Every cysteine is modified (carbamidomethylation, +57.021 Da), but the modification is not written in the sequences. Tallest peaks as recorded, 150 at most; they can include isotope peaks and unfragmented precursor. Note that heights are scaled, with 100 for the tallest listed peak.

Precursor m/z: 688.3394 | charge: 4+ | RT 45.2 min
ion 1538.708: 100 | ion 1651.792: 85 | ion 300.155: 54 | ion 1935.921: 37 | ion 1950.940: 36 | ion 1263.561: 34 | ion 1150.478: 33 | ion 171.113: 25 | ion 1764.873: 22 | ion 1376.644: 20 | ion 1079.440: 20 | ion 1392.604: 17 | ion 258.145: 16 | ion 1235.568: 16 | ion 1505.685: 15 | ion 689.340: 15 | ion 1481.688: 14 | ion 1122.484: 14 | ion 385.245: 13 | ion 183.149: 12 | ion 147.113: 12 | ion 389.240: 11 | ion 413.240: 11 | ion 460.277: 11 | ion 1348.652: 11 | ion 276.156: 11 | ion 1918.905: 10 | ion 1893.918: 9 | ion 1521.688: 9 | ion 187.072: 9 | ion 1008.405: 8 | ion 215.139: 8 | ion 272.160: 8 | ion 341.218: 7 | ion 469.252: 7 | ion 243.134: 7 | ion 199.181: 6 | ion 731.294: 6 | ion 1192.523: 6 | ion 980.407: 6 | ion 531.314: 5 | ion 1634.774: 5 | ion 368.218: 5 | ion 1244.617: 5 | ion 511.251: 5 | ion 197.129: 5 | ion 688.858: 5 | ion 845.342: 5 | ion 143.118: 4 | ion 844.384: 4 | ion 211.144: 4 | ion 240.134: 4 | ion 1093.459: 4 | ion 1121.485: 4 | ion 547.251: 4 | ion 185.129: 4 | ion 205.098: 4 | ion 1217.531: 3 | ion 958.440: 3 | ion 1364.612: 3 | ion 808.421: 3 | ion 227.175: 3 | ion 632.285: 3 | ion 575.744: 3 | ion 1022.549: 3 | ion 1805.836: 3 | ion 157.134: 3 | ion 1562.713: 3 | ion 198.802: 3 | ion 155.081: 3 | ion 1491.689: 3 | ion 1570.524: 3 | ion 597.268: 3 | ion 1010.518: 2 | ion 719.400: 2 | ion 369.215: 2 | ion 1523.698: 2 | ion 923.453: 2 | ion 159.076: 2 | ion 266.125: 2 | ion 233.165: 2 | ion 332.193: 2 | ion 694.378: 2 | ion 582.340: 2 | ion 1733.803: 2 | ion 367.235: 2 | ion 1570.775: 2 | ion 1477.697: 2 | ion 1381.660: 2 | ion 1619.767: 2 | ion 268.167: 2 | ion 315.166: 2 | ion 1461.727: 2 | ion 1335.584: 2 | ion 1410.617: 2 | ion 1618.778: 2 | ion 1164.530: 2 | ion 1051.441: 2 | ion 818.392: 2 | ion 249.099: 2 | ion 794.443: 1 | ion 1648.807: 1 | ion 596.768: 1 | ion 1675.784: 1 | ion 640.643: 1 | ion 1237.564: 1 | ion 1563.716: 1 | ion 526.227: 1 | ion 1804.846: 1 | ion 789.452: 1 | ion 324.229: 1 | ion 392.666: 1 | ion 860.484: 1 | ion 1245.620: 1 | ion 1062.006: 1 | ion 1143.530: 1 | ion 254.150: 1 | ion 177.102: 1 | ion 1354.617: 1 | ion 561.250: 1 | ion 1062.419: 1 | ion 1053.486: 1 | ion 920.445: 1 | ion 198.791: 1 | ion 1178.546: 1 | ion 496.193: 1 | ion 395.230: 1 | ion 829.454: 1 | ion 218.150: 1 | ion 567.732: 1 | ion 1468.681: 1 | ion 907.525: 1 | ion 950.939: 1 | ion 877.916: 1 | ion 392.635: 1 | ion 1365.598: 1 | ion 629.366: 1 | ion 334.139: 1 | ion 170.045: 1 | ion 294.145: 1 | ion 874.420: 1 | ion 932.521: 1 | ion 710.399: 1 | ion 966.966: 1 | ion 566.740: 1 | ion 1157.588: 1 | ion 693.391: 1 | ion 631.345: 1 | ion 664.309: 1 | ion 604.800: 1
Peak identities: 147.113 -> y(1) +K; 332.193 -> y(3) +QG; 469.252 -> y(4) +H; 582.340 -> y(5) +L; 719.400 -> y(6) +H; 1010.518 -> y(8) +YQ; 1157.588 -> y(9) +F; 1244.617 -> y(10) +S; 1935.921 -> y(17); 159.076 -> b(2) +TG; 369.215 -> b(4) +PI; 629.366 -> b(6) +IF; 315.166 -> y(3)-NH3; 1918.905 -> y(17)-NH3; 341.218 -> a(4); 1245.620 -> y(10) M+1
Proposed sequence: TGPIIFGEPGTNGQHSFYQHLHQGK (90%)
Modifications: none; Formula: C124H180N36O36; Share of listed intensity explained: 10%; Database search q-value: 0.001; Protein match: Glucose-6-phosphate isomerase (pgi, A0A0B7H033); Precursor neutral mass: 2749.328 Da; Stretches of unproven order: T1-G2, P3-I4, I5-F6, G7-E8, P9-H15, Y18-Q19, Q23-G24

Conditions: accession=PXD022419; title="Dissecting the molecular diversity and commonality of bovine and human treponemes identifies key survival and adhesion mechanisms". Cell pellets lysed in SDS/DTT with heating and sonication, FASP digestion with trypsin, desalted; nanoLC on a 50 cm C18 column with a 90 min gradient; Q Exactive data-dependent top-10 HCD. Experimental condition: organism: Treponema phagedenis; material: cell pellet. Proteins were cut into peptides with trypsin. Data were collected on Q Exactive.